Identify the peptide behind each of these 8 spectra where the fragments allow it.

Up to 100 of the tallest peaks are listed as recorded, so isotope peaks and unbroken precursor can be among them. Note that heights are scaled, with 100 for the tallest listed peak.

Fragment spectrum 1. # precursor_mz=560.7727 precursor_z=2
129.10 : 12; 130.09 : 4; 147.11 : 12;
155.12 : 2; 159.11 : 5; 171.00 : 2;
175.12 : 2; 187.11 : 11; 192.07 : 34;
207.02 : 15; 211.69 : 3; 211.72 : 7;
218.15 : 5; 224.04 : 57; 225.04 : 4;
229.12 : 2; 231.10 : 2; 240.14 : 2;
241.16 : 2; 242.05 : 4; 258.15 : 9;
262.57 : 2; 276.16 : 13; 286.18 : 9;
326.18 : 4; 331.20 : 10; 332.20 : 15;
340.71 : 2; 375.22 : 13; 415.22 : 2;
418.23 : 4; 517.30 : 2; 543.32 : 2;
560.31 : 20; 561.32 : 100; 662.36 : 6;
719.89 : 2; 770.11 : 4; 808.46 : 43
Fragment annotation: 147.11: y1, 276.16: y2, 375.22: y3, 258.15: b2, 129.10: y1-H2O, 130.09: y1-NH3, 240.14: b2-H2O, 331.20: a3
First choice: EKTEEEVEK, 0.65

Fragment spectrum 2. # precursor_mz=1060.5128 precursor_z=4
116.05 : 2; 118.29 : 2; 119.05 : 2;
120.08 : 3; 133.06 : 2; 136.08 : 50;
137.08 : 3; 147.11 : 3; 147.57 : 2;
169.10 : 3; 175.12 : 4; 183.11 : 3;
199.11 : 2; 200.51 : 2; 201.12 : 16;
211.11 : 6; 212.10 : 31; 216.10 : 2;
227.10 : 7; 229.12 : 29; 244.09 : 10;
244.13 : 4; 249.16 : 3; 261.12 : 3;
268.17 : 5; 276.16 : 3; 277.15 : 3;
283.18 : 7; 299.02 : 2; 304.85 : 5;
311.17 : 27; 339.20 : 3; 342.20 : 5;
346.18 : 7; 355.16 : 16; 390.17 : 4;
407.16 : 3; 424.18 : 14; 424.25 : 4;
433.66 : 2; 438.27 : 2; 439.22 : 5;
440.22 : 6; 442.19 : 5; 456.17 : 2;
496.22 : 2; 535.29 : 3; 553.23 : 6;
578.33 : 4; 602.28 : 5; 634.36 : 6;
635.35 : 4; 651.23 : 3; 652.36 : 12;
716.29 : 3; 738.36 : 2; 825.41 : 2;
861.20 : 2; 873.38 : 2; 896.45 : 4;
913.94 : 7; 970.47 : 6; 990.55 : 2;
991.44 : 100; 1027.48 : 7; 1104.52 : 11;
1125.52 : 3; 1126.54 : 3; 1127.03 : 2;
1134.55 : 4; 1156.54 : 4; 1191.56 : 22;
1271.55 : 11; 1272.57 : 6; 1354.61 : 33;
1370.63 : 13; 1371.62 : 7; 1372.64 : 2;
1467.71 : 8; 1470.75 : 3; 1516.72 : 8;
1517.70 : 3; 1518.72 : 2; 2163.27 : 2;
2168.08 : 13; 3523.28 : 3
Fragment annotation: 147.11: y1, 276.16: y2, 439.22: y3, 602.28: y4, 991.44: y7, 496.22: y7^2, 1104.52: y8, 1191.56: y9, 1354.61: y10, 1467.71: y11, 229.12: b2, 342.20: b3, 652.36: b6, 990.55: b10, 2168.08: b20, 1027.48: y16-H2O^2, 211.11: b2-H2O, 535.29: b5-H2O, 634.36: b6-H2O, 635.35: b6-NH3, 201.12: a2, 169.10: PA internal, 199.11: PE-CO internal, 212.10: PN internal, 216.10: QS internal, 227.10: PE internal, 249.16: YL-CO internal, 261.12: PY internal, 268.17: VPA internal, 277.15: YL internal, 311.17: PNV internal, 339.20: PAVA internal, 355.16: PEQ internal, 390.17: PYE internal, 438.27: PAVAV internal, 440.22: YLY internal, 442.19: PEQS internal, 553.23: PYEY internal, 578.33: PNVPAV internal, 716.29: PYEYY internal, 120.08: immonium F, 136.08: immonium Y, 137.08: immonium Y isotope
First choice: EVLPNVPAVAVFDTAFHQTMPEQSYLYSLPYEYYEK, 0.90
Mass error: -0.3 ppm | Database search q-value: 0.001 | Protein match: Acetate kinase (ackA, P37877)

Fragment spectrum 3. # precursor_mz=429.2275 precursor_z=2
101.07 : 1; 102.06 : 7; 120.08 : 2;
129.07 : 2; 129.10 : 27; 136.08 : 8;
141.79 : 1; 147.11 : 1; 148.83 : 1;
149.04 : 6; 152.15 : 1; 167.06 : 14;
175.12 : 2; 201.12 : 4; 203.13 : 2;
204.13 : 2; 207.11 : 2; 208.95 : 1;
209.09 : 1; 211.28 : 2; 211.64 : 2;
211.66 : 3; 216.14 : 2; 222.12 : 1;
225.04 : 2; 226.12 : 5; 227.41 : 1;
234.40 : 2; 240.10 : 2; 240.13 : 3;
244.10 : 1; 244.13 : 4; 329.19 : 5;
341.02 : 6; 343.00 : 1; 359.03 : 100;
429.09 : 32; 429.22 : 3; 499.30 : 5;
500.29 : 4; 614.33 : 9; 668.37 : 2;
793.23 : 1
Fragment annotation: 175.12: y1, 329.19: y3, 499.30: y5, 614.33: y6, 244.13: b2, 226.12: b2-H2O, 216.14: a2
First choice: DKDGIPGR, 0.60

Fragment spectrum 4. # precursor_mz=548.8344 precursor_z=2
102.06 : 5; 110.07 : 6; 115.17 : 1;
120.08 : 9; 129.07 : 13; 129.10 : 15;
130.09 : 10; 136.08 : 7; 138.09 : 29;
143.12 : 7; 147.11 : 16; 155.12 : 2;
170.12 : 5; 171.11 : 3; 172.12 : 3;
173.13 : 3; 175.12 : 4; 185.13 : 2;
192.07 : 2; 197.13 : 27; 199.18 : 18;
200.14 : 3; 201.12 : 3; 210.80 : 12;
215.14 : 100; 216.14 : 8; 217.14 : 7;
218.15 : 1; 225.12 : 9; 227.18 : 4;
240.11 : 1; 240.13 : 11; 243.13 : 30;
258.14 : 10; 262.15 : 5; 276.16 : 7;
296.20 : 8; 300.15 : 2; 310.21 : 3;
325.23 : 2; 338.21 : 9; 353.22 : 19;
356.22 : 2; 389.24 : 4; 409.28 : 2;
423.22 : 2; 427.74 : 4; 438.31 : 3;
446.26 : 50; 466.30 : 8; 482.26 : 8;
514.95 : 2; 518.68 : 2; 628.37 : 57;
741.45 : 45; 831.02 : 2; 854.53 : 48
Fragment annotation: nothing assigned
First choice: none found

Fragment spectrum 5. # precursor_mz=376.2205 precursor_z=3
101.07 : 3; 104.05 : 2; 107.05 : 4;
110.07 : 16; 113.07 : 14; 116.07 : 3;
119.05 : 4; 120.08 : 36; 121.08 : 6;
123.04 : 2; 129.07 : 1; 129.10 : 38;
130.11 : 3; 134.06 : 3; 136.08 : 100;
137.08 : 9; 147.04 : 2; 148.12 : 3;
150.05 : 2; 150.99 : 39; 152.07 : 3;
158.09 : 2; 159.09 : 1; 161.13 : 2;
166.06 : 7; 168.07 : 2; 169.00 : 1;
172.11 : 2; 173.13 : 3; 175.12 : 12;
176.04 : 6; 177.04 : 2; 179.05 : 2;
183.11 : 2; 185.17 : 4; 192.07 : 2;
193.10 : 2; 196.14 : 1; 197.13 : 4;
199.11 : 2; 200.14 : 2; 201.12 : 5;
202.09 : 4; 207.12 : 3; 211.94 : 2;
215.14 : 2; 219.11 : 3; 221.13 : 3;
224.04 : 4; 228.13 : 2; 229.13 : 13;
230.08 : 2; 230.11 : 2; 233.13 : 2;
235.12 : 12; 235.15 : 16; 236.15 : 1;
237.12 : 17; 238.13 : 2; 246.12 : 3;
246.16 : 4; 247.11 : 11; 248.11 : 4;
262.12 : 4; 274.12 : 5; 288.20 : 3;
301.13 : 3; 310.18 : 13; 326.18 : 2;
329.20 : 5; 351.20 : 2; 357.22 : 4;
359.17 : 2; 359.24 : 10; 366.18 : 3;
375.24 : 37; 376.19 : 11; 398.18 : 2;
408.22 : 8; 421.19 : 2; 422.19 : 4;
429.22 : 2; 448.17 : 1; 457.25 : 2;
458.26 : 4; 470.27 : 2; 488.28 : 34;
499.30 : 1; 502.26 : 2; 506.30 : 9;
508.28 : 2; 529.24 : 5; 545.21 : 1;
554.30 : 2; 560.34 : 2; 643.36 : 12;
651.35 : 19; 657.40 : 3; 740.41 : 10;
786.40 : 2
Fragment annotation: nothing assigned
First choice: unidentified

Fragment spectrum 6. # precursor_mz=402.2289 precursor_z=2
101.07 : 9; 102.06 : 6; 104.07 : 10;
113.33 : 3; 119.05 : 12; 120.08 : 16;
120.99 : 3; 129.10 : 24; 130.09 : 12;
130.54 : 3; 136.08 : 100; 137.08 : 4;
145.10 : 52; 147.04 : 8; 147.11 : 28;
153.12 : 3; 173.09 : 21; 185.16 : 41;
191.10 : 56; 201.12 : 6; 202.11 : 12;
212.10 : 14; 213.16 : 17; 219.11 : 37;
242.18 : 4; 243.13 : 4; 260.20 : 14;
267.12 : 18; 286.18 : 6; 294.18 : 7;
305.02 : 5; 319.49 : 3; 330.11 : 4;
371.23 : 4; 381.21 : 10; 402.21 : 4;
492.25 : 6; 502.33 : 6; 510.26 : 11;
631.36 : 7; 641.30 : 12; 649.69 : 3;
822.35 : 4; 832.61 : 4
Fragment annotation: 147.11: y1, 260.20: y2, 502.33: y4, 631.36: y5, 173.09: b2, 129.10: y1-H2O, 130.09: y1-NH3, 242.18: y2-H2O, 371.23: y3-H2O, 145.10: a2, 102.06: immonium E
First choice: TAEIELK, 0.70

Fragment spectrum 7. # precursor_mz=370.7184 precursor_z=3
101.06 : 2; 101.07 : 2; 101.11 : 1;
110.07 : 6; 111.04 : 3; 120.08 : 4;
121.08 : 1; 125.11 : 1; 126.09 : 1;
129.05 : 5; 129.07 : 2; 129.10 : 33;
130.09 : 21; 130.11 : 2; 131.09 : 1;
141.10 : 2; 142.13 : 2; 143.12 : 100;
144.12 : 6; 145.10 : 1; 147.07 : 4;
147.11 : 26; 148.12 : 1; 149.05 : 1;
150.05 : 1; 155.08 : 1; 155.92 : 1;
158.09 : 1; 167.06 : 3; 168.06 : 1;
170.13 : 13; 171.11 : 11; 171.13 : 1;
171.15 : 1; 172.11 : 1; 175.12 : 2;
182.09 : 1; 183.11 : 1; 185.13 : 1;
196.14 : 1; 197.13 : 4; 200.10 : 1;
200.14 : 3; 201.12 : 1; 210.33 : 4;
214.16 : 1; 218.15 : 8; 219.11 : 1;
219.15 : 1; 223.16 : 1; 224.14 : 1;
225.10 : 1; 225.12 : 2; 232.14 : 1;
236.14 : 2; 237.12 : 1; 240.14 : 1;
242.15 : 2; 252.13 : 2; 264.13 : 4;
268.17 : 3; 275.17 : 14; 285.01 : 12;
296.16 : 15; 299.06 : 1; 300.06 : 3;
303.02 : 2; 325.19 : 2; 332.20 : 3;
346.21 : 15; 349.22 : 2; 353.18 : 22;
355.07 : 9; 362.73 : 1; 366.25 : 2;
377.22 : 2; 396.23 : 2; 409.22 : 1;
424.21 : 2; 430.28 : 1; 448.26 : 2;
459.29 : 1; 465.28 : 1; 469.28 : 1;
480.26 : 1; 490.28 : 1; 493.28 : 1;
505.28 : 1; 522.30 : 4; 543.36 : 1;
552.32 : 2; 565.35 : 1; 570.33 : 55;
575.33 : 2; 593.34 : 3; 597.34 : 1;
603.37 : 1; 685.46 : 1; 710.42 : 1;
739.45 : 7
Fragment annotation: nothing assigned
First choice: unassigned

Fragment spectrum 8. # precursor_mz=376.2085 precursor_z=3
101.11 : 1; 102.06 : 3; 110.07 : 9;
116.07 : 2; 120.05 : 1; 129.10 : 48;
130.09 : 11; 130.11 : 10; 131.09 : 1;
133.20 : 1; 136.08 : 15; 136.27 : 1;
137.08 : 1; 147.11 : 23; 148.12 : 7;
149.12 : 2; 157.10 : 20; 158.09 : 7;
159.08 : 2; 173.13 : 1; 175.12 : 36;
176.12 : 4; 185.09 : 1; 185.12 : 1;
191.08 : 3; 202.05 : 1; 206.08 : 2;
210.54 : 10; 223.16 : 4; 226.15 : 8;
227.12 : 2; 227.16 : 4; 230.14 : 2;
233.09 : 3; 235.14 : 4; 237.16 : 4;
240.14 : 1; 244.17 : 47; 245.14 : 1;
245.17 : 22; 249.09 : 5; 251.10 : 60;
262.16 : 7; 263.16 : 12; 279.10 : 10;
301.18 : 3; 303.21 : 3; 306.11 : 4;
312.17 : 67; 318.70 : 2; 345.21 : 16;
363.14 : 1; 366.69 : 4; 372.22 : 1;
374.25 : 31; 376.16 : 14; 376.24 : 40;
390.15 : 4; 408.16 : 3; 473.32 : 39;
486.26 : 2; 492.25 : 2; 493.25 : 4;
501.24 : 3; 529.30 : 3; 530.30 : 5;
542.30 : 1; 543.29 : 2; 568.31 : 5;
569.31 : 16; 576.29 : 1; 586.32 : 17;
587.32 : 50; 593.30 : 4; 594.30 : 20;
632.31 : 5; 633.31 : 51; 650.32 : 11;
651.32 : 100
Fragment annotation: nothing assigned
First choice: unknown

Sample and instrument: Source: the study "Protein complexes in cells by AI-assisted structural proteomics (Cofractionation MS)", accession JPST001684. The sample comes from Bacillus subtilis subsp. subtilis str. 168. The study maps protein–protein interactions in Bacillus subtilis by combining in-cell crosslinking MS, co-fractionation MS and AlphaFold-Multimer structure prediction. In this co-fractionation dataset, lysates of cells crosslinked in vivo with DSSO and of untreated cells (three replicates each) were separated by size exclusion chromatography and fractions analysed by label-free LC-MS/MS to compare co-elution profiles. The peptides result from digestion with trypsin. Spectra from Q Exactive.